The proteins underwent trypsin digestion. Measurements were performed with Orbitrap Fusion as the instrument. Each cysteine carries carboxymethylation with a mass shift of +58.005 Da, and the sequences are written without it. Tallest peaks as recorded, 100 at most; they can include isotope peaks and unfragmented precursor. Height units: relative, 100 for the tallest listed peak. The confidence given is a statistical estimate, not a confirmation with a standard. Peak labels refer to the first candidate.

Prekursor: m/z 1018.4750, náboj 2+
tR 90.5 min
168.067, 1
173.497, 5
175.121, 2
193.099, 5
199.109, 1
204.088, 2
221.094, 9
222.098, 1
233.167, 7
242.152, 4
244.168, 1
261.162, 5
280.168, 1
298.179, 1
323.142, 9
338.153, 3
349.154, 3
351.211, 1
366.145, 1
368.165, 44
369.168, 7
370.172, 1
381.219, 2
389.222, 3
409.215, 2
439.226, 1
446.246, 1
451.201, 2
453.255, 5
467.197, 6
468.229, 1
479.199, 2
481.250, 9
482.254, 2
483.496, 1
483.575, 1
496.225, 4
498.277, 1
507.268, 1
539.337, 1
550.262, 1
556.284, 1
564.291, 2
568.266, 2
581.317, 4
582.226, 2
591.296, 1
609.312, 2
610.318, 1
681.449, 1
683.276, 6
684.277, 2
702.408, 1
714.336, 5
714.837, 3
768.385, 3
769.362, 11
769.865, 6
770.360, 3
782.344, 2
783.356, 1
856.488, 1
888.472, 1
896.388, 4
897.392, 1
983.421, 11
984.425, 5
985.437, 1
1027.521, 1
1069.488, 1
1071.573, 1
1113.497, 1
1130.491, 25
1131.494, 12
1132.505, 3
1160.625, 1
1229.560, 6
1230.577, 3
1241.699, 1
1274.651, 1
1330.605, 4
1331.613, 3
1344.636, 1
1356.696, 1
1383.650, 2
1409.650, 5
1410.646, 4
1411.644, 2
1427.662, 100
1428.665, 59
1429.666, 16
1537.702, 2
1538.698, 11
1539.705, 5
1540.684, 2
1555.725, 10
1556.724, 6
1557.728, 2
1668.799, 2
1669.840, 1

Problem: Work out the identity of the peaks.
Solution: [(1427.66, "y12"), (1428.67, "y12 13C"), (368.17, "b3"), (1130.49, "y9"), (1429.67, "y12 13C2"), (1131.49, "y9 13C"), (1538.70, "y13-NH3"), (769.36, "y13-H2O^2"), (983.42, "y8"), (1555.73, "y13"), (221.09, "b2"), (481.25, "b4"), (233.17, "internal FI-CO"), (369.17, "b3 13C"), (467.20, "y3"), (769.87, "y13-H2O^2 13C"), (1556.72, "y13 13C"), (683.28, "y5"), (1229.56, "y10"), (453.26, "a4"), (714.34, "y12^2"), (1539.71, "y13-NH3 13C"), (1409.65, "y12-H2O"), (193.10, "a2"), (261.16, "internal FI"), (984.43, "y8 13C"), (1330.61, "y11"), (1410.65, "y12-H2O 13C"), (242.15, "internal IQ"), (896.39, "y7"), (581.32, "a5"), (349.15, "internal FSN"), (389.22, "internal FIQ"), (770.36, "y13-H2O^2 13C2"), (338.15, "y2"), (1331.61, "y11 13C"), (714.84, "y12^2 13C"), (1132.51, "y9 13C2"), (482.25, "b4 13C"), (609.31, "b5"), (582.23, "y4"), (1668.80, "y14"), (1557.73, "y13 13C2"), (175.12, "y1"), (1537.70, "y13-H2O"), (1411.64, "y12-H2O 13C2"), (782.34, "y6"), (684.28, "y5 13C"), (280.17, "internal PTV-H2O"), (591.30, "b5-H2O"), (888.47, "b8-H2O"), (985.44, "y8 13C2"), (610.32, "b5 13C"), (897.39, "y7 13C"), (370.17, "b3 13C2"), (298.18, "internal PTV"), (199.11, "internal PT"), (222.10, "b2 13C")]

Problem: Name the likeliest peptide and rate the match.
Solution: GYFIQPTVFSNVTDEM(+31.99)R
Estimated confidence: high, 90%

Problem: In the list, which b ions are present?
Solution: b2, b3, b4 and b5.